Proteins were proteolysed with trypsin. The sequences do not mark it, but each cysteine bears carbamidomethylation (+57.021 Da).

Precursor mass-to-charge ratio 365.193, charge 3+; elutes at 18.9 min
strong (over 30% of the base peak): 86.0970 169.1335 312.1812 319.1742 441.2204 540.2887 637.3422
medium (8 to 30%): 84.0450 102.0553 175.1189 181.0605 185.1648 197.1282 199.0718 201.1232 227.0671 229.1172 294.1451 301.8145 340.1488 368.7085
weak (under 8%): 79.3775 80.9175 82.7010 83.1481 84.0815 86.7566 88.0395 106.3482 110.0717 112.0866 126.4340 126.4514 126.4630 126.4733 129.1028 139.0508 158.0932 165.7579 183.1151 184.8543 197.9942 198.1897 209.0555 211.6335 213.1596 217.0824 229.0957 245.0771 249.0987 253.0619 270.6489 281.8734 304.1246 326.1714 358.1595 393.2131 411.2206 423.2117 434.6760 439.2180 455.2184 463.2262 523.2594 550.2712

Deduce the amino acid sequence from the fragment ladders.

Precursor at m/z 365.193 and 3+, hence neutral mass 1092.557 Da.

For the y series, read from the C-terminus and start from water plus a proton (19.018):
y1 175.1189: +156.1011 = R
y2 312.1812: +137.0623 = H
y3 441.2204: +129.0392 = E
y4 540.2887: +99.0683 = V
y5 637.3422: +97.0535 = P
From the final y ion to the full peptide (MH+): 456.22 = a gap of unknown composition

b-ion series, N-terminus onward, starting at 1.007 (a proton):
b2 245.0771: +244.0698 = a gap (could be D + E, or M(+15.99) + P, in either order)
b3 358.1595: +113.0824 = L/I

Between the cleavages of b 358.1595 and y 637.3422, by the precursor mass: 99.07 = V

That gives <244.0698>LVPVEHR; these steps do not settle the rest. L is written for L/I.

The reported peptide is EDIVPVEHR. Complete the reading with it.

244.0698 = ED (calculated 244.070)
The peptide's calculated mass is 1092.556 Da.

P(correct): 99%
Fragment annotation:
175.12: y1
312.18: y2
441.22: y3
540.29: y4
270.65: y4++
637.34: y5
319.17: y5++
368.71: y6++
245.08: b2
358.16: b3
158.09: y1-NH3
423.21: y3-H2O
523.26: y4-NH3
227.07: b2-H2O
340.15: b3-H2O
439.22: b4-H2O
102.06: a1
217.08: a2
169.13: internal VP-CO
185.16: internal IV-CO
197.13: internal VP
201.12: internal DI-CO
213.16: internal IV
229.12: internal DI
326.17: internal PVE
463.23: internal PVEH
84.05: imm. E-H2O
86.10: imm. L/I
88.04: imm. D
110.07: imm. H
112.09: imm. R-NH3